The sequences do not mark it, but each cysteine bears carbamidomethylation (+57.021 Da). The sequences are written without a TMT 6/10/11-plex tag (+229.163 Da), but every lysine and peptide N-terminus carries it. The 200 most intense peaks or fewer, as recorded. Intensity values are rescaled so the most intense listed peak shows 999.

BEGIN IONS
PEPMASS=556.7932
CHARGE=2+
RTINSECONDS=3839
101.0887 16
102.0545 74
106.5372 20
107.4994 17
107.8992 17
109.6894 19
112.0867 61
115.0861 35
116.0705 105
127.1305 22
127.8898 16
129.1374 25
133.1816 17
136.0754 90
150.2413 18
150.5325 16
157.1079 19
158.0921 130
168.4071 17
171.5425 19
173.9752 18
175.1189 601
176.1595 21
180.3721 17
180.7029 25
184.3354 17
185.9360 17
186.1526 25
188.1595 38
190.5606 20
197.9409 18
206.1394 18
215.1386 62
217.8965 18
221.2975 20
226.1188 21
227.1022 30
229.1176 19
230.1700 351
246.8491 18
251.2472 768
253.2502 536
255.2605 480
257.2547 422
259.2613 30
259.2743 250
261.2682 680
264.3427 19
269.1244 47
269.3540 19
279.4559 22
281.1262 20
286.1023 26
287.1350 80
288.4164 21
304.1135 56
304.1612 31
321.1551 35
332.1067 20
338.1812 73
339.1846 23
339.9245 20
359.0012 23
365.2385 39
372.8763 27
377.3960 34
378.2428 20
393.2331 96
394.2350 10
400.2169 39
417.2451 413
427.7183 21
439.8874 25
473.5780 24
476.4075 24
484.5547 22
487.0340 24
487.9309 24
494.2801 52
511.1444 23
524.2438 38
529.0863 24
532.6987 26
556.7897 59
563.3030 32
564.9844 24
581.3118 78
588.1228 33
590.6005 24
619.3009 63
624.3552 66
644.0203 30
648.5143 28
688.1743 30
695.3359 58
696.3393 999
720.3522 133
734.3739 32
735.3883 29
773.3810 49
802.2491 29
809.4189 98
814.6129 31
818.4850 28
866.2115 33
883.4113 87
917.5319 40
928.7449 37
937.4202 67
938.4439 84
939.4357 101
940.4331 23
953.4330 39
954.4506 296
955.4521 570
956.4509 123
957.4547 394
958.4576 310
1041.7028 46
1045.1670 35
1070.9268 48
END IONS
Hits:
1. YTSDLER (0.98)
Error: +0.5 ppm; Intensity explained: 33%; Bond coverage: 6 of 6; From protein: Coiled-coil domain-containing protein 170 (MGAL_10B083858, A0A8B6BSQ3); Taxon: Mytilus galloprovincialis
Identified fragments: [(175.1189, "y1"), (304.1612, "y2"), (417.2451, "y3"), (619.3009, "y5"), (720.3522, "y6"), (393.2331, "b1"), (494.2801, "b2"), (581.3118, "b3"), (696.3393, "b4"), (809.4189, "b5"), (157.1079, "y1-18"), (158.0921, "y1-17"), (287.1350, "y2-17"), (400.2169, "y3-17"), (563.3030, "b3-18"), (365.2385, "a1"), (556.7897, "precursor^2+"), (286.1023, "TSD-18 internal"), (304.1135, "TSD internal"), (102.0545, "imm E"), (112.0867, "imm R-17"), (136.0754, "imm Y"), (230.1700, "tag ion"), (127.1305, "reporter"), (129.1374, "reporter"), (394.2350, "b1 isotope")]

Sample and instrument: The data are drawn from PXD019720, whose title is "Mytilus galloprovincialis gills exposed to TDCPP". The analysed material came from Mytilus galloprovincialis. The enzyme used for digestion was trypsin. The instrument was LTQ Orbitrap Elite.